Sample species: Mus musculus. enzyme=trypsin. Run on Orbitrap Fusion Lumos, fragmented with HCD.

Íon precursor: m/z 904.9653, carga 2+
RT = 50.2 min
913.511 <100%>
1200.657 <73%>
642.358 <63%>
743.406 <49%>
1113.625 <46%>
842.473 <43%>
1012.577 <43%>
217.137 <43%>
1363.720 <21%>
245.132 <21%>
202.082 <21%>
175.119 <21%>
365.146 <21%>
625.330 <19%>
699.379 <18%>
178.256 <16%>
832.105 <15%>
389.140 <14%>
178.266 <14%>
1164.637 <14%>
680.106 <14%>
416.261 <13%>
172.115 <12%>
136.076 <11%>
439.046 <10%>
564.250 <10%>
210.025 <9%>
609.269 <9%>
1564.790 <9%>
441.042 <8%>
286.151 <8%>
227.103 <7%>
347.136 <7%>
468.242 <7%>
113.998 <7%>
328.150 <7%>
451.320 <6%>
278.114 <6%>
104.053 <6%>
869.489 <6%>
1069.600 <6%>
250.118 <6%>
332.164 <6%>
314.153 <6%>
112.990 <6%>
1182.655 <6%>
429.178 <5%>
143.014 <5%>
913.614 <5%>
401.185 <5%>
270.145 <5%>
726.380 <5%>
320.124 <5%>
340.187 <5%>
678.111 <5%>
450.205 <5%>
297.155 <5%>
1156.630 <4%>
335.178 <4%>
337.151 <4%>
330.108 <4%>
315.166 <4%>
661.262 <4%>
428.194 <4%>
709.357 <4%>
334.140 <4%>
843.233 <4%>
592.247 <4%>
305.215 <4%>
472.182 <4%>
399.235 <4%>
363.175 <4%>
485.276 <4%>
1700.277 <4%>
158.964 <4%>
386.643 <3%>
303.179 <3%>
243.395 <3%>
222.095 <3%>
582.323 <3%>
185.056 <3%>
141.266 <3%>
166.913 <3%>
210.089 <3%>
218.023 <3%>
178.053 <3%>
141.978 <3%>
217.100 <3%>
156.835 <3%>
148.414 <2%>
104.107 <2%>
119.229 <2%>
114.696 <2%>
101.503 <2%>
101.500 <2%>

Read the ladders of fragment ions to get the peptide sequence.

The neutral mass of the precursor (m/z 904.9653, 2+) is 1807.916 Da.

Series: y; read from: C-terminus; start: water plus a proton (19.018):
y1 175.119: +156.101 = R
y2 303.179: +128.060 = Q
y3 416.261: +113.082 = L/I
y5 642.358: +226.097 = maybe E + P; order not shown
y6 743.406: +101.048 = T
y7 842.473: +99.067 = V
y8 913.511: +71.038 = A
y9 1012.577: +99.066 = V
y10 1113.625: +101.048 = T
y11 1200.657: +87.032 = S
y12 1363.720: +163.063 = Y
y14 1564.790: +201.070 = maybe N + S; order not shown
Last y -> MH+ (whole peptide): 244.13 = maybe F + P, or L/I + M; order not shown

The b ladder begins at 1.007 (a proton) and is read from the N-terminus:
b2 245.132: +244.125 = maybe F + P, or L/I + M; order not shown
b3 332.164: +87.032 = S
b5 609.269: +277.105 = maybe N + Y; order not shown

Across the two ladders, b 332.164 to the complement of y 1363.720: 114.05 = N

What the steps support is <gap 244.125>SNYSTVAVT<gap 226.097>LQR; they leave the rest open. Leu and Ile weigh the same, so both are written L.

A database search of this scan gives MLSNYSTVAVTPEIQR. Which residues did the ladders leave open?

The gap of 244.125 is ML, calculated 244.125.
The gap of 226.097 is PE, calculated 226.095.
Whole peptide: calculated 1807.914 Da, measured 1807.916.

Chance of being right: 99%
Peak labels: [(104.053, "imm(M)"), (136.076, "imm(Y)"), (175.119, "y1"), (202.082, "internal-SN"), (217.137, "a2"), (227.103, "internal-PE"), (245.132, "b2"), (250.118, "internal-NY-CO"), (278.114, "internal-NY"), (286.151, "y2-NH3"), (297.155, "internal-LSN-H2O"), (303.179, "y2"), (314.153, "b3-H2O"), (315.166, "internal-LSN"), (328.150, "internal-TPE"), (332.164, "b3"), (340.187, "internal-PEI"), (347.136, "internal-SNY-H2O"), (365.146, "internal-SNY"), (399.235, "y3-NH3"), (416.261, "y3"), (428.194, "b4-H2O"), (429.178, "b4-NH3"), (468.242, "internal-PEIQ"), (592.247, "b5-NH3"), (609.269, "b5"), (625.330, "y5-NH3"), (642.358, "y5"), (726.380, "y6-NH3"), (743.406, "y6"), (842.473, "y7"), (913.511, "y8"), (1012.577, "y9"), (1113.625, "y10"), (1182.655, "y11-H2O"), (1200.657, "y11"), (1363.720, "y12"), (1564.790, "y14")]